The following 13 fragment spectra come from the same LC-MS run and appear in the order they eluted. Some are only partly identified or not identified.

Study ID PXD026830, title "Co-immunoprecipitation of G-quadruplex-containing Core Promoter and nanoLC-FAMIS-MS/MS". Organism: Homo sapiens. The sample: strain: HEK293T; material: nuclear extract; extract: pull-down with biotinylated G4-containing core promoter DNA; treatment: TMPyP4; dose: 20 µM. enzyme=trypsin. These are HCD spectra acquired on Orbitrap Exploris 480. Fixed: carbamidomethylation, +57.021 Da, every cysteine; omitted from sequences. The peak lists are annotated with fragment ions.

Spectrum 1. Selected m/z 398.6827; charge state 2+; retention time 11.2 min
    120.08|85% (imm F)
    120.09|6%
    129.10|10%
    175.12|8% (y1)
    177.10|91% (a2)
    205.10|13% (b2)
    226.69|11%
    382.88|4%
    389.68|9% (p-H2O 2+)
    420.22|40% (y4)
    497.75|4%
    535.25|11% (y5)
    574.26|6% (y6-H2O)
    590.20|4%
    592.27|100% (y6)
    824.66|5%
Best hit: GFGDSSAR - 0.85; else something else - 0.15
Molecular formula: C32H49N11O13

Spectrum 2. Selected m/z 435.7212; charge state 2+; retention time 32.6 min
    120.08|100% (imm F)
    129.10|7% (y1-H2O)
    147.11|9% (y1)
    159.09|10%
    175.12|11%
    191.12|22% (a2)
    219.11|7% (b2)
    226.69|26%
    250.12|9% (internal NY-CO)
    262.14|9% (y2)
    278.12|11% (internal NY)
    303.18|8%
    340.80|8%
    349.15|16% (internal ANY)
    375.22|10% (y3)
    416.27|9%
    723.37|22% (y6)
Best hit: FANYIDK - 0.90
Molecular formula: C41H59N9O12

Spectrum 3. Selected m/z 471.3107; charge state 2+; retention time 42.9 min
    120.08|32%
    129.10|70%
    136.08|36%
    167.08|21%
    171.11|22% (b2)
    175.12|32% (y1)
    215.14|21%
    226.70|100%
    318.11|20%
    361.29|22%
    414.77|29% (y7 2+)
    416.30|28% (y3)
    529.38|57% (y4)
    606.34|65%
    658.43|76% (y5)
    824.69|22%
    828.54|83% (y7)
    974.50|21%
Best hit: IGIEIIKR - 0.95
Molecular formula: C43H80N12O11

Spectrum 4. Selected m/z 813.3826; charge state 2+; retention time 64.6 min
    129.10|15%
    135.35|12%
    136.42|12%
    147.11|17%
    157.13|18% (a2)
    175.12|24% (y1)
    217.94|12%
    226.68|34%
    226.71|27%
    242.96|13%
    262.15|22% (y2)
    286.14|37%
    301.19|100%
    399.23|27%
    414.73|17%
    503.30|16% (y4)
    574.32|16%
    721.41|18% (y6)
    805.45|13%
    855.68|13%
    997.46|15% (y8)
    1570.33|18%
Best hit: ALTDNNM(+15.99)EFAQISR - 0.85; else something else - 0.15
Molecular formula: C67H108N20O25S

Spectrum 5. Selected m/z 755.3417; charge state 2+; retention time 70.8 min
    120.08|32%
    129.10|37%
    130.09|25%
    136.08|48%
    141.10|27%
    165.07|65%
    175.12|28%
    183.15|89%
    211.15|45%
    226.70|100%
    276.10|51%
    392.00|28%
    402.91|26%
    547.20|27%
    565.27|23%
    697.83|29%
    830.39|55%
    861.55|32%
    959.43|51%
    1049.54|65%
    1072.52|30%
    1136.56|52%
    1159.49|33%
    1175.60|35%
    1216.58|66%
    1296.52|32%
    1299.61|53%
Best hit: no reliable match

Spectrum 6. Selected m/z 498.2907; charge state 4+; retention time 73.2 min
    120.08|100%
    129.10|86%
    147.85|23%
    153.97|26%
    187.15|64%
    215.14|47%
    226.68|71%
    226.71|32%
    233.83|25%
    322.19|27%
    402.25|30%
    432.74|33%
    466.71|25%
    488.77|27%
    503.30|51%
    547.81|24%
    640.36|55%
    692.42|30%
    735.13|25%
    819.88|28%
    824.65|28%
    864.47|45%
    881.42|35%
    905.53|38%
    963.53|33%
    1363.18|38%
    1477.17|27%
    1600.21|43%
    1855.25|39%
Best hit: no peptide assigned

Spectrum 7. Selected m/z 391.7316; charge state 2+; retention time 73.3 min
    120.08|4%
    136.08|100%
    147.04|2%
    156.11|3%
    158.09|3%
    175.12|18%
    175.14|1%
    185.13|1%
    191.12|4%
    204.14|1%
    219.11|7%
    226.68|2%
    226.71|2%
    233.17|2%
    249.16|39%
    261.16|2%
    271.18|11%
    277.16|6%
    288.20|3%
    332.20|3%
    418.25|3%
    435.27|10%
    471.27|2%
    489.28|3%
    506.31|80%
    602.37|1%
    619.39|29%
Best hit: no confident match

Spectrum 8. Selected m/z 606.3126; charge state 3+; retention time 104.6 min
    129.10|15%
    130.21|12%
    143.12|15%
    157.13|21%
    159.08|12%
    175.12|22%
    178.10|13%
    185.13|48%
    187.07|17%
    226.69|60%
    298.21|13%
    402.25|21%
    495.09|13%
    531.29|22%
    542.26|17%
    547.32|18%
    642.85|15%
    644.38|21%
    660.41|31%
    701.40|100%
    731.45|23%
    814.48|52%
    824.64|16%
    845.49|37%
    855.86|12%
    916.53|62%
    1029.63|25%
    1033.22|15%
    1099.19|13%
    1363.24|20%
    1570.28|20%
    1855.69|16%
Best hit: unidentified

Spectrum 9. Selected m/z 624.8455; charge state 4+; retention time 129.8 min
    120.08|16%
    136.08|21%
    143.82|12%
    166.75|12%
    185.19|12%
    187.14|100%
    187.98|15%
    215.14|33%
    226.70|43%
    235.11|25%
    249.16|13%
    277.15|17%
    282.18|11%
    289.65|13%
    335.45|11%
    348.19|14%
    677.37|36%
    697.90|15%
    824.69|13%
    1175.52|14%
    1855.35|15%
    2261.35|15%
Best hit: unidentified

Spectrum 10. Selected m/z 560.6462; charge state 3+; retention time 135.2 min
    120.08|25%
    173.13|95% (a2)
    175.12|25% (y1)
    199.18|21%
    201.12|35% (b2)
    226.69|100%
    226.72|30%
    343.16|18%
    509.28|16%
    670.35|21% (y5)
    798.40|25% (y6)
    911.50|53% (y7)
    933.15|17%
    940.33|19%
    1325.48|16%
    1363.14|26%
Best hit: SILLDNIIQHMNLR - 0.90
Molecular formula: C73H126N22O21S

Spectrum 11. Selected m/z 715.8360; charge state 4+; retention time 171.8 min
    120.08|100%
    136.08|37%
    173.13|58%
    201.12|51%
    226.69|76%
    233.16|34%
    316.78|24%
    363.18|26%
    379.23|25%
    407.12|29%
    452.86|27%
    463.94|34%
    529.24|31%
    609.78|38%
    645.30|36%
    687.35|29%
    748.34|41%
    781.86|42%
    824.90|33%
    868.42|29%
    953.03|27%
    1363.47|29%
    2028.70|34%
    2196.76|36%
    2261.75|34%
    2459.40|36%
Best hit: no peptide assigned

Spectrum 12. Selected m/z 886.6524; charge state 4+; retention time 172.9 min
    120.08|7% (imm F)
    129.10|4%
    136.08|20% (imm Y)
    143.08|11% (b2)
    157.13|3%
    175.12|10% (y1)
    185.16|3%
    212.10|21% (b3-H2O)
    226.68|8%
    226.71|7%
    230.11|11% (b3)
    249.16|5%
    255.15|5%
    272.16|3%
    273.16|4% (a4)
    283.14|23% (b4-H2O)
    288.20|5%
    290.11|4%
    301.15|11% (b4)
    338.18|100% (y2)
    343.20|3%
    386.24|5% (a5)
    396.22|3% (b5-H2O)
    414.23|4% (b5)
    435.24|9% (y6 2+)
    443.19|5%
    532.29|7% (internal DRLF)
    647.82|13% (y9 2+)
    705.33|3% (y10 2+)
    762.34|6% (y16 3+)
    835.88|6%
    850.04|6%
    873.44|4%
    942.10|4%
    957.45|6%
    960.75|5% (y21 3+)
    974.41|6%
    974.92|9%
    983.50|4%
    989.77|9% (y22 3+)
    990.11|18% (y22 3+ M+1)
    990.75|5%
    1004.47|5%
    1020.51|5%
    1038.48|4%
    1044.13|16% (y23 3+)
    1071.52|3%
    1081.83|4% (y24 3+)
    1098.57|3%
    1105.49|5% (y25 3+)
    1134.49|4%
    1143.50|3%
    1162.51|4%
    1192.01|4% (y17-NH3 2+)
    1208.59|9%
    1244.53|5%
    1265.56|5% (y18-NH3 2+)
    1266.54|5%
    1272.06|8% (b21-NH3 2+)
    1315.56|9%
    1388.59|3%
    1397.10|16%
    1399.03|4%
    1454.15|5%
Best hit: AASAIYSGYIFDYDYYRDDFYDRLFDYR - 0.90
Molecular formula: C167H219N37O50

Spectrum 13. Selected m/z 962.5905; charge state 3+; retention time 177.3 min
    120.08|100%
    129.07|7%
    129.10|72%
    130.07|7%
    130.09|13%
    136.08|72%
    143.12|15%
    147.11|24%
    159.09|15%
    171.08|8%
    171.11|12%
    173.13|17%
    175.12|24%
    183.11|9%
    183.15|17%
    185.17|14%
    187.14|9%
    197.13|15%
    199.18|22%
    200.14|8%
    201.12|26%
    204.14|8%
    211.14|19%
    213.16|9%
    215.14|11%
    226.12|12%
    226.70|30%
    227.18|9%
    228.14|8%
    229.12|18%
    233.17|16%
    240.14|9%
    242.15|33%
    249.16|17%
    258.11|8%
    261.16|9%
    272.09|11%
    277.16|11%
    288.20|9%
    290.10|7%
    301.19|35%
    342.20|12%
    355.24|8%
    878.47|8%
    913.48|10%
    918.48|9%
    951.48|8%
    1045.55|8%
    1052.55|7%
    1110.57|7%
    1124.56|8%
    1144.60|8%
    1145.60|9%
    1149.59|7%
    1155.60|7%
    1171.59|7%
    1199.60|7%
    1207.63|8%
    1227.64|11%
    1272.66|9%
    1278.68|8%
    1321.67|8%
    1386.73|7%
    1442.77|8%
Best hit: unidentified